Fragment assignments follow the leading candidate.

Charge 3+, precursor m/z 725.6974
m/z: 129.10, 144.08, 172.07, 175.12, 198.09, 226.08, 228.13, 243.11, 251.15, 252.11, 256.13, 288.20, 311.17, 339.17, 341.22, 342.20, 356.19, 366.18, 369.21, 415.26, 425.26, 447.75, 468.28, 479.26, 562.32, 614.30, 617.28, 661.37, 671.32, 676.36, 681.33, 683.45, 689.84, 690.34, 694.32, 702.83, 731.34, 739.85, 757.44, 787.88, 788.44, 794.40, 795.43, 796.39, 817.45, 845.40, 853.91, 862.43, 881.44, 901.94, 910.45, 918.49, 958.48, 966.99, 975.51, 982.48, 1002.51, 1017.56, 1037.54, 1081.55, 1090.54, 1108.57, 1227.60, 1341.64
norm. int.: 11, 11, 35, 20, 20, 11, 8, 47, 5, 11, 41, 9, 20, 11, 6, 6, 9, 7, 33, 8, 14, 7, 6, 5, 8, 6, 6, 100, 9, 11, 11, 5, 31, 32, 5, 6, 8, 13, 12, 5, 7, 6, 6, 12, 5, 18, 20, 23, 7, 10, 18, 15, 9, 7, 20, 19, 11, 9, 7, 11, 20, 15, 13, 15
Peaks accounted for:
175.12: y1 +R
288.20: y2 +L
425.26: y3 +H
562.32: y4 +H
676.36: y5 +N
862.43: y7 +GE
975.51: y8 +L
1090.54: y9 +D
1227.60: y10 +H
614.30: y10(2+)
1341.64: y11 +N
671.32: y11(2+)
739.85: y12(2+) +H
796.39: y13(2+) +L
853.91: y14(2+) +D
910.45: y15(2+) +I
966.99: y16(2+) +L
1002.51: y17(2+) +A
172.07: b1 +[+43.0058]-Q
243.11: b2 +A
356.19: b3 +L
845.40: y7-NH3
958.48: y8-NH3
731.34: y12-NH3(2+)
787.88: y13-NH3(2+)
901.94: y15-NH3(2+)
226.08: b2-NH3
339.17: b3-NH3
144.08: a1
251.15: internal LH
252.11: internal HN
342.20: internal LID
366.18: internal DLH
479.26: internal IDLH
Plausible peptides: {"[+43.0058]-QALIDLHNHDLGENHHLR": "99%"}
Modified residues: carbamylation on the N-terminus; Error: -1.2 ppm; Explained intensity: 49%; Backbone bonds with an ion: 16 of 17; Organism: Homo sapiens; Precursor neutral mass: 2174.070 Da; Order not fixed by the main ion series: G12-E13

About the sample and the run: Material from Homo sapiens was analysed. Sample details: clinical group: histologically normal; time: adult; material: natural killer cells; extract: basic reversed-phase peptide fractionation; method: basic reversed-phase fractionation, LTQ Orbitrap Elite; fraction: 10. Fragmentation method: HCD.